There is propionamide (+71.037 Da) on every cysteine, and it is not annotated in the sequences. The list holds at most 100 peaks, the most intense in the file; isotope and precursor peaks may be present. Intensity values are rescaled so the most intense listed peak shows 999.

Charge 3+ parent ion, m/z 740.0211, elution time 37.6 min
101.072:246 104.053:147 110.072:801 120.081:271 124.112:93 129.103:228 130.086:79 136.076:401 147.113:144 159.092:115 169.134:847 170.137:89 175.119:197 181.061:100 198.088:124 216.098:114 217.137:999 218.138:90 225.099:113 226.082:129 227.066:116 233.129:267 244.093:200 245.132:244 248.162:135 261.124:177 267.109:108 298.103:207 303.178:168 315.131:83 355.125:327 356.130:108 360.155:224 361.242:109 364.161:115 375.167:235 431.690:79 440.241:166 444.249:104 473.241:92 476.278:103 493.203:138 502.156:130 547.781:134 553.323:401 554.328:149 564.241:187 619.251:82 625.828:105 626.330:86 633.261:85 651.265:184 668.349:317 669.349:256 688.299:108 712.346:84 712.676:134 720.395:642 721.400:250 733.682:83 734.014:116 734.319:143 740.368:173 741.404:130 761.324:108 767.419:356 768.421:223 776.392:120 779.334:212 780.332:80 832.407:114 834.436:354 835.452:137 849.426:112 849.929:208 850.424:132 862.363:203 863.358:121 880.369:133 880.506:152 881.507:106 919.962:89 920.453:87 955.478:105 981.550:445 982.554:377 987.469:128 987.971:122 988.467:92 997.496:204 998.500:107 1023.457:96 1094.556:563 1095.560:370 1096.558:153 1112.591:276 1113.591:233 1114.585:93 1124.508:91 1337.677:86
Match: IMPEHEASQTPYNPFDLTK
Conf.: 99%
Molecular formula: C99H148N24O32S | Calculated mass: 2217.0412 Da | Share of listed intensity explained: 43% | Bond coverage: 10 of 18 | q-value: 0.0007 | Cleavage: one end was not made by the enzyme
Identified fragments: a2 at 217.137 | H immonium at 110.072 | y6 at 720.395 | y9 at 1094.556 | Y immonium at 136.076 | y9 isotope at 1095.560 | y7 at 834.436 | F immonium at 120.081 | y6 isotope at 721.400 | Q immonium at 101.072 | b2 at 245.132 | internal PYN at 375.167 | y1-H2O at 129.103 | internal PFD at 360.155 | y8 at 997.496 | internal PEHEA at 564.241 | y9 2nd isotope at 1096.558 | M immonium at 104.053 | y1 at 147.113 | internal PYNPFD at 734.319 | internal PEHE at 493.203 | y2 at 248.162 | y9^2+ at 547.781 | y17^2+ at 987.469 | y17^2+ isotope at 987.971 | internal PEH at 364.161 | y3 at 361.242 | y8 isotope at 998.500 | y4 at 476.278 | b9 at 1023.457 | y17^2+ 2nd isotope at 988.467 | internal PFDL at 473.241 | b10 at 1124.508 | a2 isotope at 218.138 | y1-NH3 at 130.086

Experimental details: Protease for the digest: trypsin. Instrument for these spectra: Q Exactive.